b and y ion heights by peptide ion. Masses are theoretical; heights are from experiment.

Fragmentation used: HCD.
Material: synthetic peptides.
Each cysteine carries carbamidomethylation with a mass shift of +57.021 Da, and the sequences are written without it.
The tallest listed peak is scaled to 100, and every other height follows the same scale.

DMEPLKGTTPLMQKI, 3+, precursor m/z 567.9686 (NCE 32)
mz[132.102]=100 <y1>|mz[247.075]=97 <b2>|mz[260.197]=71 <y2>|mz[365.220]=96 <y6²⁺>|mz[376.117]=37 <b3>|
mz[388.255]=25 <y3>|mz[519.296]=68 <y4>|mz[558.826]=31 <y10²⁺>|mz[632.380]=32 <y5>|mz[663.894]=71 <y12²⁺>|
mz[728.416]=23 <y13²⁺>|mz[729.433]=96 <y6>|mz[872.418]=37 <b8>|mz[973.466]=16 <b9>|mz[988.550]=22 <y9>

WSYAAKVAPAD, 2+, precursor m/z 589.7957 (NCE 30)
mz[134.045]=18 <y1>|mz[205.082]=5 <y2>|mz[274.119]=51 <b2>|mz[302.135]=100 <y3>|mz[373.172]=22 <y4>|
mz[437.182]=6 <b3>|mz[487.758]=4 <b9²⁺>|mz[508.219]=6 <b4>|mz[523.277]=5 <b10²⁺>|mz[579.256]=4 <b5>|
mz[600.335]=16 <y6>|mz[671.372]=42 <y7>|mz[742.409]=48 <y8>|mz[806.420]=8 <b7>|mz[877.457]=24 <b8>|
mz[905.473]=62 <y9>|mz[992.505]=40 <y10>

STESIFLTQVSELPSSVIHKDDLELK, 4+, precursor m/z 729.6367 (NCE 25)
mz[147.113]=4 <y1>|mz[189.087]=17 <b2>|mz[260.197]=6 <y2>|mz[318.130]=4 <b3>|mz[405.162]=6 <b4>|
mz[494.272]=12 <y13³⁺>|mz[502.324]=3 <y4>|mz[518.246]=11 <b5>|mz[531.966]=3 <y14³⁺>|mz[603.991]=3 <y16³⁺>|
mz[637.014]=2 <y17³⁺>|mz[648.862]=1 <y11²⁺>|mz[665.314]=8 <b6>|mz[679.700]=4 <y18³⁺>|mz[692.378]=4 <y12²⁺>|
mz[713.383]=8 <y19³⁺>|mz[732.377]=4 <y6>|mz[740.904]=100 <y13²⁺>|mz[751.078]=2 <y20³⁺>|mz[797.446]=18 <y14²⁺>|
mz[800.100]=6 <y21³⁺>|mz[805.408]=2 <b22³⁺>|mz[860.472]=3 <y7>|mz[861.967]=18 <y15²⁺>|mz[879.446]=3 <b8>|
mz[905.483]=67 <y16²⁺>|mz[955.017]=27 <y17²⁺>|mz[997.531]=3 <y8>|mz[1007.504]=5 <b9>|mz[1019.047]=5 <y18²⁺>|
mz[1069.571]=6 <y19²⁺>|mz[1106.573]=3 <b10>|mz[1480.801]=2 <y13>

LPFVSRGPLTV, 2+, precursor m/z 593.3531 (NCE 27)
mz[118.086]=2 <y1>|mz[211.144]=15 <b2>|mz[219.134]=13 <y2>|mz[358.213]=9 <b3>|mz[379.221]=1 <b7²⁺>|
mz[427.748]=7 <b8²⁺>|mz[457.281]=5 <b4>|mz[484.290]=6 <b9²⁺>|mz[486.292]=2 <y5>|mz[488.285]=2 <y9²⁺>|
mz[534.814]=11 <b10²⁺>|mz[536.811]=100 <y10²⁺>|mz[544.313]=1 <b5>|mz[642.393]=3 <y6>|mz[700.414]=2 <b6>|
mz[729.425]=29 <y7>|mz[757.436]=5 <b7>|mz[828.494]=30 <y8>|mz[854.488]=6 <b8>|mz[967.572]=10 <b9>|
mz[975.562]=49 <y9>|mz[1068.620]=2 <b10>|mz[1072.615]=12 <y10>

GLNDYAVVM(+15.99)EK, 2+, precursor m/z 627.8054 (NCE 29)
mz[147.113]=9 <y1>|mz[171.113]=35 <b2>|mz[276.155]=9 <y2>|mz[285.156]=16 <b3>|mz[400.183]=21 <b4>|
mz[423.191]=45 <y3>|mz[428.218]=2 <y7²⁺>|mz[522.259]=73 <y4>|mz[542.753]=2 <y9²⁺>|mz[563.246]=12 <b5>|
mz[621.328]=58 <y5>|mz[634.283]=5 <b6>|mz[692.365]=100 <y6>|mz[733.352]=3 <b7>|mz[855.428]=54 <y7>|
mz[970.455]=33 <y8>|mz[979.455]=2 <b9>|mz[1084.498]=32 <y9>

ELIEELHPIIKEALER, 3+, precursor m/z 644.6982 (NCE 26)
mz[175.119]=1 <y1>|mz[243.134]=36 <b2>|mz[356.218]=4 <b3>|mz[373.214]=3 <y6²⁺>|mz[485.261]=3 <b4>|
mz[488.283]=4 <y4>|mz[534.824]=25 <y9²⁺>|mz[594.337]=6 <b10²⁺>|mz[603.354]=29 <y10²⁺>|mz[614.303]=2 <b5>|
mz[617.325]=9 <y5>|mz[659.896]=20 <y11²⁺>|mz[724.417]=42 <y12²⁺>|mz[745.420]=6 <y6>|mz[788.938]=100 <y13²⁺>|
mz[845.480]=77 <y14²⁺>|mz[858.504]=1 <y7>|mz[864.446]=3 <b7>|mz[902.022]=3 <y15²⁺>|mz[1068.641]=16 <y9>

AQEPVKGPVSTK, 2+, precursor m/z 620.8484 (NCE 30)
mz[147.113]=26 <y1>|mz[200.103]=93 <b2>|mz[248.160]=15 <y2>|mz[329.146]=39 <b3>|mz[335.193]=15 <y3>|
mz[456.779]=41 <y9²⁺>|mz[521.301]=12 <y10²⁺>|mz[585.330]=10 <y11²⁺>|mz[588.335]=26 <y6>|mz[716.430]=14 <y7>|
mz[906.504]=8 <b9>|mz[912.551]=100 <y9>|mz[1041.594]=31 <y10>

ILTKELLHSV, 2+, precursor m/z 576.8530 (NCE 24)
mz[118.086]=1 <y1>|mz[205.118]=16 <y2>|mz[227.175]=38 <b2>|mz[328.223]=9 <b3>|mz[342.177]=26 <y3>|
mz[455.261]=14 <y4>|mz[456.318]=3 <b4>|mz[463.769]=67 <y8²⁺>|mz[474.797]=86 <b8²⁺>|mz[518.313]=65 <b9²⁺>|
mz[520.311]=34 <y9²⁺>|mz[568.345]=100 <y5>|mz[585.361]=9 <b5>|mz[697.388]=18 <y6>|mz[698.445]=14 <b6>|
mz[811.529]=33 <b7>|mz[825.483]=17 <y7>|mz[926.531]=76 <y8>|mz[948.588]=16 <b8>|mz[1039.615]=7 <y9>

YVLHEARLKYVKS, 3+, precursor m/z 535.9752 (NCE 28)
mz[106.050]=3 <y1>|mz[234.145]=7 <y2>|mz[263.139]=27 <b2>|mz[333.213]=1 <y3>|mz[376.223]=3 <b3>|
mz[435.235]=1 <b7²⁺>|mz[482.801]=8 <y8²⁺>|mz[496.277]=2 <y4>|mz[513.282]=2 <b4>|mz[547.322]=9 <y9²⁺>|
mz[555.825]=11 <b9²⁺>|mz[615.851]=37 <y10²⁺>|mz[637.356]=5 <b10²⁺>|mz[642.325]=4 <b5>|mz[672.393]=100 <y11²⁺>|
mz[686.890]=12 <b11²⁺>|mz[721.928]=14 <y12²⁺>|mz[750.938]=5 <b12²⁺>|mz[964.594]=1 <y8>|mz[1093.636]=1 <y9>|
mz[1110.642]=4 <b9>

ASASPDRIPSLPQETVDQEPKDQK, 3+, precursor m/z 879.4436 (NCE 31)
mz[147.113]=5 <y1>|mz[159.076]=9 <b2>|mz[230.114]=3 <b3>|mz[275.171]=19 <y2>|mz[317.146]=9 <b4>|
mz[343.167]=2 <b7²⁺>|mz[390.198]=11 <y3>|mz[399.709]=1 <b8²⁺>|mz[436.727]=4 <y7²⁺>|mz[491.751]=4 <b10²⁺>|
mz[494.241]=5 <y8²⁺>|mz[518.293]=3 <y4>|mz[543.775]=3 <y9²⁺>|mz[548.293]=4 <b11²⁺>|mz[594.299]=4 <y10²⁺>|
mz[596.820]=3 <b12²⁺>|mz[615.346]=59 <y5>|mz[658.820]=2 <y11²⁺>|mz[660.849]=3 <b13²⁺>|mz[685.326]=8 <b7>|
mz[722.849]=2 <y12²⁺>|mz[725.370]=5 <b14²⁺>|mz[744.389]=10 <y6>|mz[771.376]=42 <y13²⁺>|mz[775.894]=3 <b15²⁺>|
mz[798.410]=21 <b8>|mz[827.918]=2 <y14²⁺>|mz[872.447]=14 <y7>|mz[919.960]=3 <y16²⁺>|mz[982.495]=18 <b10>|
mz[987.474]=34 <y8>|mz[1054.553]=2 <y18²⁺>|mz[1086.543]=16 <y9>|mz[1095.579]=100 <b11>|mz[1112.066]=1 <y19²⁺>|
mz[1160.593]=10 <y20²⁺>|mz[1181.580]=9 <b22²⁺>|mz[1187.590]=18 <y10>|mz[1204.109]=3 <y21²⁺>|mz[1239.627]=2 <y22²⁺>|
mz[1245.609]=1 <b23²⁺>|mz[1316.633]=12 <y11>|mz[1320.691]=4 <b13>|mz[1444.691]=3 <y12>|mz[1449.733]=4 <b14>|
mz[1541.744]=11 <y13>|mz[1550.781]=2 <b15>|mz[1764.876]=2 <b17>

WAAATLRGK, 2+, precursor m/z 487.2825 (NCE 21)
mz[147.113]=1 <y1>|mz[204.134]=3 <y2>|mz[258.124]=67 <b2>|mz[329.161]=26 <b3>|mz[358.724]=26 <y7²⁺>|
mz[360.235]=3 <y3>|mz[394.243]=11 <y8²⁺>|mz[400.198]=10 <b4>|mz[473.319]=10 <y4>|mz[501.246]=2 <b5>|
mz[574.367]=28 <y5>|mz[645.404]=35 <y6>|mz[716.441]=100 <y7>|mz[770.431]=3 <b7>|mz[787.478]=22 <y8>|
mz[827.452]=1 <b8>

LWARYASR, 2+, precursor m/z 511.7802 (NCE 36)
mz[175.119]=100 <y1>|mz[262.151]=10 <y2>|mz[300.171]=44 <b2>|mz[333.188]=13 <y3>|mz[362.198]=16 <y6²⁺>|
mz[455.238]=27 <y7²⁺>|mz[496.251]=51 <y4>|mz[527.309]=16 <b4>|mz[690.372]=5 <b5>|mz[723.390]=4 <y6>|
mz[761.409]=14 <b6>|mz[848.441]=26 <b7>

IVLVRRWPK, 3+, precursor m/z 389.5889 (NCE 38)
mz[147.113]=19 <y1>|mz[213.160]=33 <b2>|mz[244.166]=41 <y2>|mz[369.261]=4 <b6²⁺>|mz[371.727]=2 <y5²⁺>|
mz[421.261]=7 <y6²⁺>|mz[430.245]=11 <y3>|mz[477.803]=70 <y7²⁺>|mz[527.338]=100 <y8²⁺>|mz[586.346]=13 <y4>|
mz[742.447]=2 <y5>|mz[841.516]=2 <y6>